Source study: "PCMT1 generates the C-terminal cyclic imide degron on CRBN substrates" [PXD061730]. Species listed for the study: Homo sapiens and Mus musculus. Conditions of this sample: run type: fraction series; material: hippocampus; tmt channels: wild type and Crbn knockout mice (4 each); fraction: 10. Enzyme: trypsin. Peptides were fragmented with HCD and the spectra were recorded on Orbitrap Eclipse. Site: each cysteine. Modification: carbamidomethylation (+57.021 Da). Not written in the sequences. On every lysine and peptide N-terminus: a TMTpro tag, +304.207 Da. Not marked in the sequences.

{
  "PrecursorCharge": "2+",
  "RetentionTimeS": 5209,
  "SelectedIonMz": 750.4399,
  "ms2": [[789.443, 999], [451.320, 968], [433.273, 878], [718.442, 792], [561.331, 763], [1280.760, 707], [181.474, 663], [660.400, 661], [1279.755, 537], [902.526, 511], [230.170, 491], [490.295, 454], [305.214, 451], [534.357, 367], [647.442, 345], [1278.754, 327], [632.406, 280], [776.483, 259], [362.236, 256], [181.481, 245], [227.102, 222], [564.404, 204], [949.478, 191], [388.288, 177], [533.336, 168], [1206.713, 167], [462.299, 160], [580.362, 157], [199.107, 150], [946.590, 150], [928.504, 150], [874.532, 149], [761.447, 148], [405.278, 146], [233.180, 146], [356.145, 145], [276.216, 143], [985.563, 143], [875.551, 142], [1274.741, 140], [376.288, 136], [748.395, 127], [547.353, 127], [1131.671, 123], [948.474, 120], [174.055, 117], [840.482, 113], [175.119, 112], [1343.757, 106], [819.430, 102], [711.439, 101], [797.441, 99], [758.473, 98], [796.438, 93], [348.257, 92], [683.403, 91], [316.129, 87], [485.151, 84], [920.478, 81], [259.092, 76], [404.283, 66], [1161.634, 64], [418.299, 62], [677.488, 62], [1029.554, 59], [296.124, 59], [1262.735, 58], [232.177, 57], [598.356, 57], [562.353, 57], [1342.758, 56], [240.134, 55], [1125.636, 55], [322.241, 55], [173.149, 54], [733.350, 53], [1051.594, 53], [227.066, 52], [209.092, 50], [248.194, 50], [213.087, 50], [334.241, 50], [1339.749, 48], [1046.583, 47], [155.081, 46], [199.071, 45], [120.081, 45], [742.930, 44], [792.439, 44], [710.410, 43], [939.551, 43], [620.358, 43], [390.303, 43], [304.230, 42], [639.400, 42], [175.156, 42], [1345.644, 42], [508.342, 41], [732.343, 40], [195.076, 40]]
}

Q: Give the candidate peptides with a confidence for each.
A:
1. GQAVELM(ox)K [99%]

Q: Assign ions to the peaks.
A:
mz,ion
305.21,cleaved tag
334.24,a1
362.24,b1
451.32,y1
462.30,a2
490.30,b2
533.34,a3
534.36,y2-CH4SO
561.33,b3
598.36,y2
632.41,a4
647.44,y3-CH4SO
660.40,b4
711.44,y3
718.44,p-CH4SO(2+)
761.45,a5
776.48,y4-CH4SO
789.44,b5
840.48,y4
874.53,a6
875.55,y5-CH4SO
902.53,b6
939.55,y5
946.59,y6-CH4SO
985.56,b7-CH4SO

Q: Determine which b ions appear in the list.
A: b1, b2, b3, b4, b5 and b6.

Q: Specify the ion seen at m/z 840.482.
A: The ion y4 gives the peak at m/z 840.482; it corresponds to the last 4 residues (ELMK), charge 1+.